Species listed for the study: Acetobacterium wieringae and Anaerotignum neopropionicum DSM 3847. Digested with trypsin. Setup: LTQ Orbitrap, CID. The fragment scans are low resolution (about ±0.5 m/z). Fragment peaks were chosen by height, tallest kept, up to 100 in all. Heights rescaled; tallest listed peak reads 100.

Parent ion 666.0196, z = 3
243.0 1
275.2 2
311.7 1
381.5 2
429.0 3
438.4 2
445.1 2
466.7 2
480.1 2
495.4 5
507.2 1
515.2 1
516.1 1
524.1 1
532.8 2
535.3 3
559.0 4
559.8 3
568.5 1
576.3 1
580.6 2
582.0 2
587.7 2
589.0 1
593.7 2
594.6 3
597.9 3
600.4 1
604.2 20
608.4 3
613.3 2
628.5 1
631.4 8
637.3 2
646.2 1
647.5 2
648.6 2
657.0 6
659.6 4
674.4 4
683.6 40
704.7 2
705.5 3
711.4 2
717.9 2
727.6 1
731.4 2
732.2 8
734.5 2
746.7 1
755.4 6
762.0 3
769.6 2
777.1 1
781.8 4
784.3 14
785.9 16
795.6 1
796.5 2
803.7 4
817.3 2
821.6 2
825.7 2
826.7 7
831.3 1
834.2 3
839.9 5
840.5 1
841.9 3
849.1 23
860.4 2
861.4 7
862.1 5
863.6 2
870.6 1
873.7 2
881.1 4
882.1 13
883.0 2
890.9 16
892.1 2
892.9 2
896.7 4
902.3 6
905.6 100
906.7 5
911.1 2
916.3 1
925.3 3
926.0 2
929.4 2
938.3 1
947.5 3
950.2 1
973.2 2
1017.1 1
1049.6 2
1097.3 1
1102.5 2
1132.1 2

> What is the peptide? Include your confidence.
SVLESDPHALIEGM(+15.99)LIGAK
Match probability: 98%
Runners-up: none

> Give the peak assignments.
y17^3 at 604.2; y6 at 648.6; y13^2 at 683.6; y7 at 705.5; y14-H2O^2 or y14-NH3^2 at 732.2; y15^2 at 784.3; y16^2 at 849.1; b16^2 at 861.4; y17^2 at 905.6; y9 at 947.5

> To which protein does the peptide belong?
NADH-quinone oxidoreductase subunit NuoF (LNN31_05850, A0ABY6HJA5, Acetobacterium wieringae), residues 193 to 211 (shared; other genes: 1).

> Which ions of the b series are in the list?
b16.

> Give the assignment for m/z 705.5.
Peak m/z 705.5 -> y7: the last 7 residues (GMLIGAK), charge 1+.

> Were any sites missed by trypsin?
None were missed.